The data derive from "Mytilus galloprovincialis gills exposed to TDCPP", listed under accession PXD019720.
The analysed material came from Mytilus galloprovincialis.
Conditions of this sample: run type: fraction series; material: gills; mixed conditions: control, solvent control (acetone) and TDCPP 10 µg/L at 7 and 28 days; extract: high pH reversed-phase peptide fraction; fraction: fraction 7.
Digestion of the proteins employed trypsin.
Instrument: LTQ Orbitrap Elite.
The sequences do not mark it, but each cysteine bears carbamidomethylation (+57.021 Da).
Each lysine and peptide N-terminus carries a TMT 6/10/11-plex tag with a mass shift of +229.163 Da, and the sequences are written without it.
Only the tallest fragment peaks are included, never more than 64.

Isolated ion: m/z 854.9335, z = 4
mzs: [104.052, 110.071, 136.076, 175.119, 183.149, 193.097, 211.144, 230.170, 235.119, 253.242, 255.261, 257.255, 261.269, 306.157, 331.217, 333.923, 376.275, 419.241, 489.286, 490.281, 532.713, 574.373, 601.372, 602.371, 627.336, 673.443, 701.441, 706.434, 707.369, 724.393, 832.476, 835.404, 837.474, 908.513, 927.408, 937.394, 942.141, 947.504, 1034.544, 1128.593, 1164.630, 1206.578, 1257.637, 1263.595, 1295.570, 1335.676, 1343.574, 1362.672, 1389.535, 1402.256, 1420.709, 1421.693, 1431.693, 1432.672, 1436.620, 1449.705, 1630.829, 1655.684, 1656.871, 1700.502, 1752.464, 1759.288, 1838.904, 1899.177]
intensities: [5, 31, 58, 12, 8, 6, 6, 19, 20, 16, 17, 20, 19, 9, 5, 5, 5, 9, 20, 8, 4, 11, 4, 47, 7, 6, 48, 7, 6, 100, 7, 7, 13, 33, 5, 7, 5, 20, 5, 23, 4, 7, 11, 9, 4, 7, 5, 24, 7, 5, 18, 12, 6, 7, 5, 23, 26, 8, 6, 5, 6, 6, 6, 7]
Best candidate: TTGIVMDSGDGVSHTVPIYEGYALPHAIMR (very high)
Chemical formula: C148[13C]4H239N38[15N]O46S2
Monoisotopic mass: 3415.7107 Da
Error: -1.7 ppm
Explained intensity: 75%
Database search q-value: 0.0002
Precursor neutral mass: 3415.705 Da
Order not fixed by the main ion series: T2-G3, G9-D10, H14-V16, P17-I18, G21-Y22
Peak assignments: 175.119 is y1, 306.157 is y2, 419.241 is y3, 490.281 is y4, 627.336 is y5, 724.393 is y6, 837.474 is y7, 908.513 is y8, 1128.593 is y10, 1257.637 is y11, 1420.709 is y12, 1630.829 is y14, 331.217 is b1, 489.286 is b3, 602.371 is b4, 701.441 is b5, 832.476 is b6, 947.504 is b7, 1034.544 is b8, 1206.578 is b10, 1263.595 is b11, 1362.672 is b12, 1449.705 is b13, 707.369 is y6-NH3, 1431.693 is b13-H2O, 835.404 is b15-H2O++, 574.373 is a4, 673.443 is a5, 183.149 is PI-CO internal, 211.144 is PI internal, 235.119 is PH internal, 104.052 is Imm-M, 110.071 is Imm-H, 136.076 is Imm-Y, 230.170 is tag ion